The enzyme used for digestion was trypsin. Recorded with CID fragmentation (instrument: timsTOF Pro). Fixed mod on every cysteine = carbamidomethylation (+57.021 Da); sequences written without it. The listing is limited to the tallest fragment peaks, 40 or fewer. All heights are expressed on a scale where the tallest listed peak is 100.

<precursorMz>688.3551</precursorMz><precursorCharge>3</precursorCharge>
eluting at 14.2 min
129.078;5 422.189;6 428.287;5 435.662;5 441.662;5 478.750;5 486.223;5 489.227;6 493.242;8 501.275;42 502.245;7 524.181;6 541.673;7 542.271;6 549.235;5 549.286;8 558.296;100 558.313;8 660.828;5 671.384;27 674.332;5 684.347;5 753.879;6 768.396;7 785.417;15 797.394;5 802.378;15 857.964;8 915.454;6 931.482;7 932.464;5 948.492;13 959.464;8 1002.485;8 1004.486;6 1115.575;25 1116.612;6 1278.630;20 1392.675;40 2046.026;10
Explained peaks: y5 501.275, y6 +G 558.296, y7 +I 671.384, y8 +N 785.417, y9 +Y 948.492, y16^2 857.964, b7 802.378, b8 +I 915.454, b9 +S 1002.485, b10 +L 1115.575, b11 +Y 1278.630, b12 +N 1392.675, y8-NH3 768.396, b9-NH3^2 493.242, b10-H2O^2 549.286
Possible sequences: {"ANM[Dioxidation]PDKIISLYNIGPAASR": "85%"}
Modifications: dioxidation on M3 | Molecular formula: C89H147N25O29S | Monoisotopic mass: 2062.0517 Da | Matched intensity: 70% | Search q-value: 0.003 | Order taken from the database: A1-M3, P4-I7, P15-R19